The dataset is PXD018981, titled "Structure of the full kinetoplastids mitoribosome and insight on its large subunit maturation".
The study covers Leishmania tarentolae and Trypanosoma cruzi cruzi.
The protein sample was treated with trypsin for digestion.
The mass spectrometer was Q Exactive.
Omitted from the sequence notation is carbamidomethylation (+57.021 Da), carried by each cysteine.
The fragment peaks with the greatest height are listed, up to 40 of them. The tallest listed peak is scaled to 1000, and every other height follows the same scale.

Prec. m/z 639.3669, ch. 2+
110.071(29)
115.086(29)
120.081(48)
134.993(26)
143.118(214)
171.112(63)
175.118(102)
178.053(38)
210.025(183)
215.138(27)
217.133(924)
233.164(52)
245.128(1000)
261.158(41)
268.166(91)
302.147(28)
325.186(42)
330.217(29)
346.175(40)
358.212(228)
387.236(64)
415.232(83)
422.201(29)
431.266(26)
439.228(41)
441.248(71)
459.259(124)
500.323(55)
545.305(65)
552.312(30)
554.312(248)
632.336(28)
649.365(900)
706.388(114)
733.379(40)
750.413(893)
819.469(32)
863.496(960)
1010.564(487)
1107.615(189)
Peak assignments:
120.081,immonium F
143.118,a2
171.112,b2
175.118,y1
215.138,int IT
217.133,int PF-CO
233.164,int FI-CO
245.128,int PF
261.158,int FI
268.166,b3
325.186,y5++
358.212,int LPF
387.236,a4
415.232,b4
422.201,y3-NH3
439.228,y3
459.259,int PFIT
545.305,y9-H2O++
552.312,y4
554.312,y9++
632.336,y5-NH3
649.365,y5
733.379,y6-NH3
750.413,y6
863.496,y7
1010.564,y8
1107.615,y9
Possible peptides: {"GLPFITPLYTR": 0.99}
Modifications: none; Elemental formula: C62H96N14O15; Intensity explained: 91%; Bonds covered: 8 of 10; Precursor neutral mass: 1276.719 Da; Residues the ladder does not order: G1-L2, Y9-T10